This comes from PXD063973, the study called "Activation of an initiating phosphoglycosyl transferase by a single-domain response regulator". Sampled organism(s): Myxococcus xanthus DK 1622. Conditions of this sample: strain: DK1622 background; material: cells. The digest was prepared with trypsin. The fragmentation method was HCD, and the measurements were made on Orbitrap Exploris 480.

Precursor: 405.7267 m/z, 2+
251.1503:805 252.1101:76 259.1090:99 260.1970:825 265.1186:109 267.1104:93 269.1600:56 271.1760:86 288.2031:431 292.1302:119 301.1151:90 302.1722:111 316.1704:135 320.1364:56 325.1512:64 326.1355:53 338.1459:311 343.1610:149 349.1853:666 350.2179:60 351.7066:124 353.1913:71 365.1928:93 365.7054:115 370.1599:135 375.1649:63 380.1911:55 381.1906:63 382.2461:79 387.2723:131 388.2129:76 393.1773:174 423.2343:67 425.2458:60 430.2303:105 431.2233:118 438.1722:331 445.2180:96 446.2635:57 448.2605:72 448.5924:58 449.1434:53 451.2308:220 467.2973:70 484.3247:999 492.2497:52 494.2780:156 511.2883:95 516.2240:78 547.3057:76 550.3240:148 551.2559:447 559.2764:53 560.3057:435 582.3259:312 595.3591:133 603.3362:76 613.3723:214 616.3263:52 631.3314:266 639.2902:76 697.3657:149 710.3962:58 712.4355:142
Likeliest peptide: LHNADLK
ID confidence: 0.80
Close rivals: something unlisted [0.20]
Observed mass: 809.439 Da
Fragment assignments:
251.1503 805 b2
252.1101 76 none
259.1090 99 none
260.1970 825 y2
265.1186 109 none
267.1104 93 none
269.1600 56 none
271.1760 86 none
288.2031 431 none
292.1302 119 none
301.1151 90 internal-NAD
302.1722 111 none
316.1704 135 none
320.1364 56 none
325.1512 64 none
326.1355 53 none
338.1459 311 none
343.1610 149 none
349.1853 666 y6^2
350.2179 60 none
351.7066 124 none
353.1913 71 none
365.1928 93 b3
365.7054 115 none
370.1599 135 none
375.1649 63 none
380.1911 55 none
381.1906 63 none
382.2461 79 none
387.2723 131 none
388.2129 76 none
393.1773 174 none
423.2343 67 none
425.2458 60 none
430.2303 105 none
431.2233 118 none
438.1722 331 internal-HNAD
445.2180 96 none
446.2635 57 y4
448.2605 72 none
448.5924 58 none
449.1434 53 none
451.2308 220 none
467.2973 70 none
484.3247 999 none
492.2497 52 none
494.2780 156 none
511.2883 95 none
516.2240 78 none
547.3057 76 none
550.3240 148 none
551.2559 447 b5
559.2764 53 none
560.3057 435 y5
582.3259 312 none
595.3591 133 none
603.3362 76 none
613.3723 214 none
616.3263 52 none
631.3314 266 none
639.2902 76 none
697.3657 149 y6
710.3962 58 none
712.4355 142 none